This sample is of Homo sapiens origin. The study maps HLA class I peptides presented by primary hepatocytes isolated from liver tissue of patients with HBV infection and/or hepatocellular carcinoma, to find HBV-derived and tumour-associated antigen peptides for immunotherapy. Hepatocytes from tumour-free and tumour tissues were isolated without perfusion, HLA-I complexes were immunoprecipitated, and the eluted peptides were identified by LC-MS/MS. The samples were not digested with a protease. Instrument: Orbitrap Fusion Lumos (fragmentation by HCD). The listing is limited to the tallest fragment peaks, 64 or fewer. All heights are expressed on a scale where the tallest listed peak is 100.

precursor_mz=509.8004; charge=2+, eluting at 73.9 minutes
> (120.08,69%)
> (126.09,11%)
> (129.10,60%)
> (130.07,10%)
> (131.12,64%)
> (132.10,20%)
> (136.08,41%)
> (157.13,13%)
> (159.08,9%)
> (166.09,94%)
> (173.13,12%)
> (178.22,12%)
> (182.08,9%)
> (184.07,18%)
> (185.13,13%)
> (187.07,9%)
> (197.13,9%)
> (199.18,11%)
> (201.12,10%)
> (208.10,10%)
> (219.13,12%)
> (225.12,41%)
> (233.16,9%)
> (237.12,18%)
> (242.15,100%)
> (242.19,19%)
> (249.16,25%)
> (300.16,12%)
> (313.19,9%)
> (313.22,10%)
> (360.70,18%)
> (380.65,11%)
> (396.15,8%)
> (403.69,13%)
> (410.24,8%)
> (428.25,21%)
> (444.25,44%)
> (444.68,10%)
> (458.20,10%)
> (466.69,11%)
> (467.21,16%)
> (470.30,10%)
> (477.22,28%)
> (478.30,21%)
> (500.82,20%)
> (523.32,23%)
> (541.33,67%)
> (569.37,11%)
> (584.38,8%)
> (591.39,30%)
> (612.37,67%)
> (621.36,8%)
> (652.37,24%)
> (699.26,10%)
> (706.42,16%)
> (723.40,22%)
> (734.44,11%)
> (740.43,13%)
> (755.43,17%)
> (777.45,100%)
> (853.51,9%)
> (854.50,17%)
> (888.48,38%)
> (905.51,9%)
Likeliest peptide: LQADLKLAF (0.99)
Modified residues: none; Molecular formula: C48H79N11O13; Matched intensity: 48%; Cleavages seen: 7 of 8; Protein: Unconventional myosin-XVIIIa (MYO18A, Q92614); Species: Homo sapiens; Neutral mass: 1017.586 Da; Residues the ladder does not order: K6-L7
Annotation:
y1	166.09
y2	237.12
y4	478.30
y5	591.39
y6	706.42
y7	777.45
y8	905.51
b2	242.15
b3	313.19
b8	853.51
y8-NH3	888.48
y8-H2O^2	444.25
b2-NH3	225.12
b6-NH3	652.37
int LA-CO	157.13
int LA	185.13
int LK	242.19
int ADL	300.16
int KLA	313.22
int ADLK	428.25
int DLKL	470.30
immonium F	120.08
Probable co-eluting peptide: ADVLKVEVF, 2+, precursor 510.29. Ions: b2 187.07, y5 621.36, y6 734.44, b7 755.43, b8 854.50